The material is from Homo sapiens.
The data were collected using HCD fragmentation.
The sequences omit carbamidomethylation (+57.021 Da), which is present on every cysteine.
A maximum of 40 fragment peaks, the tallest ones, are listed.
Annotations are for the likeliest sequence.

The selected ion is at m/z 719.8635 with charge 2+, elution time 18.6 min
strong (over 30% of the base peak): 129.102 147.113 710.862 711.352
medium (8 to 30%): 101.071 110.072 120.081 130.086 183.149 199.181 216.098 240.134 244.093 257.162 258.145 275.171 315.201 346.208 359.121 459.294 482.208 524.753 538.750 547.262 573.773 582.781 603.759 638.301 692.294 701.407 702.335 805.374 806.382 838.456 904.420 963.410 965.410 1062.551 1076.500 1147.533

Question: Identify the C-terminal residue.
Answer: The residue is lysine (K).

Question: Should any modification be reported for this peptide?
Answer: None.

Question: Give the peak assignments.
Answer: 147.113 = y_1 | 275.171 = y_2 | 346.208 = y_3 | 459.294 = y_4 | 838.456 = y_7 | 1062.551 = y_9 | 547.262 = b_9++ | 582.781 = b_10++ | 129.102 = y_1-H2O | 130.086 = y_1-NH3 | 257.162 = y_2-H2O | 258.145 = y_2-NH3 | 963.410 = b_8-NH3 | 482.208 = b_8-NH3++ | 1076.500 = b_9-NH3 | 538.750 = b_9-NH3++ | 1147.533 = b_10-NH3 | 573.773 = b_10-H2O++ | 638.301 = b_11-NH3++ | 101.071 = a_1 | 710.862 = parent-H2O++ | 711.352 = parent-NH3++ | 110.072 = H immonium | 120.081 = F immonium

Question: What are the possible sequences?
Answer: QTFSHHNQLAQK
Match probability: 0.99

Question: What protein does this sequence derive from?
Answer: Nuclear migration protein nudC (NUDC, Q9Y266), residues 57 to 68.

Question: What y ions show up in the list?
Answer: y1, y2, y3, y4, y7 and y9.

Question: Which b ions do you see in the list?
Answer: b9 and b10.

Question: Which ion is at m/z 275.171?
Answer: Ion y_2 is the peak at m/z 275.171: the last 2 residues (QK), charge 1+.